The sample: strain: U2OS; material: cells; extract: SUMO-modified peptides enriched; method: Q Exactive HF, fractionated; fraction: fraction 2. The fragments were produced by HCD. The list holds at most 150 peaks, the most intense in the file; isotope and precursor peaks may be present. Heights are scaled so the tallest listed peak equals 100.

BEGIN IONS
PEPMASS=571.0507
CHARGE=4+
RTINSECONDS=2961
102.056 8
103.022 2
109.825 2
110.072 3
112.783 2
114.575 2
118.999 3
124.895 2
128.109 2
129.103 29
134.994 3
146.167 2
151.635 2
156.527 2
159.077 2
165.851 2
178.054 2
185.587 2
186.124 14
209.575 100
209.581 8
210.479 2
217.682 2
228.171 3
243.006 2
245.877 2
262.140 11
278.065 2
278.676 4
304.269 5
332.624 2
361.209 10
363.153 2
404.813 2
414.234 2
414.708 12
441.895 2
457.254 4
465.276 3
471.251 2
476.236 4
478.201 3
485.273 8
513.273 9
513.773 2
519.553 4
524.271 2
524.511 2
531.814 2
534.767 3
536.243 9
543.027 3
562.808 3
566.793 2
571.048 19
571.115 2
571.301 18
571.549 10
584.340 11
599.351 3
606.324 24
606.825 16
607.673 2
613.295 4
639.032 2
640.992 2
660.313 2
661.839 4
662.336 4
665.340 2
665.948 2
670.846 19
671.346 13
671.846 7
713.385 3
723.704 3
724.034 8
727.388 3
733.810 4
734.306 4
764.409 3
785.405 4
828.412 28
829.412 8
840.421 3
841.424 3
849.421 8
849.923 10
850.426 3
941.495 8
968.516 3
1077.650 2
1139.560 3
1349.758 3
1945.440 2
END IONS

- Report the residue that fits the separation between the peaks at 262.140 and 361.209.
  Taking the difference yields 99.069, in agreement with valine (V), residue mass 99.068.

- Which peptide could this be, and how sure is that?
    LGKDAVEDLESVGKGAVHDVKD | 99%

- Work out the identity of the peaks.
  y(2)	262.14
y(3)	361.21
y(4)	476.24
y(5)	613.30
y(8)	840.42
y(9)	968.52
y(10) 2+	513.27
y(11) 2+	562.81
y(12) 2+	606.32
y(13) 2+	670.85
y(14) 2+	727.39
y(16) 2+	849.42
b(4)	414.23
b(5)	485.27
b(6)	584.34
b(7)	713.39
b(8)	828.41
b(8) 2+	414.71
b(9)	941.50
b(9) 2+	471.25
b(16) 2+	785.41
b(19) 3+	640.99
y(13)-H2O 2+	661.84
y(13)-NH3 2+	662.34
b(11)-H2O	1139.56
precursor-NH3 4+	566.79
precursor 4+	571.05
imm E	102.06
imm H	110.07
y(10) 2+ M+1	513.77
precursor 4+ M+1	571.30
precursor 4+ M+2	571.55
y(12) 2+ M+1	606.83
y(13) 2+ M+1	671.35
y(13) 2+ M+2	671.85
b(8) M+1	829.41
y(8) M+1	841.42
y(16) 2+ M+1	849.92
y(16) 2+ M+2	850.43

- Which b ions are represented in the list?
  b4, b5, b6, b7, b8, b9, b16 and b19.

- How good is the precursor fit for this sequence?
  Theory gives m/z 571.0472; the error is then +6.1 ppm.